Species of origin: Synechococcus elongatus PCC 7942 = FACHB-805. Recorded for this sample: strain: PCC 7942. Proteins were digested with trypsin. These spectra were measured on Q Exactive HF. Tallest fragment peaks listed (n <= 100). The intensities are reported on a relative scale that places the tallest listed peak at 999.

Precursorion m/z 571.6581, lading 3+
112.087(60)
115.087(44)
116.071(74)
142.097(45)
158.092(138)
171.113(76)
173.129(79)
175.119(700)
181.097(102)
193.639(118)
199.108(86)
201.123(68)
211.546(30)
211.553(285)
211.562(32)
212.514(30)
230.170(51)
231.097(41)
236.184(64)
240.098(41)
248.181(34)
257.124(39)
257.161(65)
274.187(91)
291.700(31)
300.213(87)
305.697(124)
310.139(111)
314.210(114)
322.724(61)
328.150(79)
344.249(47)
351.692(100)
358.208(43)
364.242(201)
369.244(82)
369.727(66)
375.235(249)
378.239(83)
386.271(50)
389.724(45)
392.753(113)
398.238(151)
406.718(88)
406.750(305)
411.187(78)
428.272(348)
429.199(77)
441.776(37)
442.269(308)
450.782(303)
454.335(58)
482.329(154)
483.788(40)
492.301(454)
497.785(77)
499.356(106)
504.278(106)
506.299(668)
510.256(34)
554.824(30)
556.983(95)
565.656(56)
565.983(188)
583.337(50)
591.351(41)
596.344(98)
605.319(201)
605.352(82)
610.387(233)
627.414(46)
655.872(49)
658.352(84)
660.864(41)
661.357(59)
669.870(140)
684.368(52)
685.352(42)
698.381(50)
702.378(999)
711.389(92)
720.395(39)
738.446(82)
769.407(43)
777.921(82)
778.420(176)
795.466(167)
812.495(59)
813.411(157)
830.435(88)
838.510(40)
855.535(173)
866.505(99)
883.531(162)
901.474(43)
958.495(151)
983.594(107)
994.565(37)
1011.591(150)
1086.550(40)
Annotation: y6 702.378, y1 175.119, b7++ 506.299, b6++ 442.269, b5++ 406.750, y3 375.235, b3-NH3 610.387, y5 605.319, precursor-NH3+++ 565.983, a6 855.535, b5-NH3 795.466, b6 883.531, y7-NH3 813.411, b2-NH3 482.329, y9 958.495, b5-NH3++ 398.238, b7 1011.591, b10++ 669.870, y1-NH3 158.092, b3-NH3++ 305.697, b1++ 193.639, b3++ 314.210, internal-PTE-H2O 310.139, a7 983.594, b2 499.356, y4 504.278, internal-PT-H2O 181.097, y6++ 351.692, b6-NH3 866.505, b9-H2O++ 596.344, b11-H2O++ 711.389, y2 274.187, y7-H2O++ 406.718, y7 830.435, internal-PT 199.108, b4++ 378.239, b9++ 605.352, b4-NH3 738.446, internal-TV-CO 173.129, internal-PTE 328.150, internal-PTET 429.199, b7-NH3++ 497.785, internal-PT-CO 171.113, internal-TV 201.123, b4-NH3++ 369.727, y2-NH3 257.161, imm. R-NH3 112.087, b10-NH3++ 661.357, b5 812.495, precursor-H2O+++ 565.656, y6-H2O 684.368, cleaved tag 230.170, b1 386.271, b3 627.414, y3-NH3 358.208, y8 901.474, y6-NH3 685.352, b10-H2O++ 660.864, internal-TE 231.097, y10 1086.550, b11++ 720.395, internal-QQ 257.124, b7-NH3 994.565, b8++ 554.824
Likeliest peptide: (tmt)-RLQQGAQPTETVR, probability 99%
Error: -0.4 ppm; Share of listed intensity explained: 72%; Cleavages seen: 12 of 12; Neutral mass: 1711.952 Da; Residues the ladder does not order: none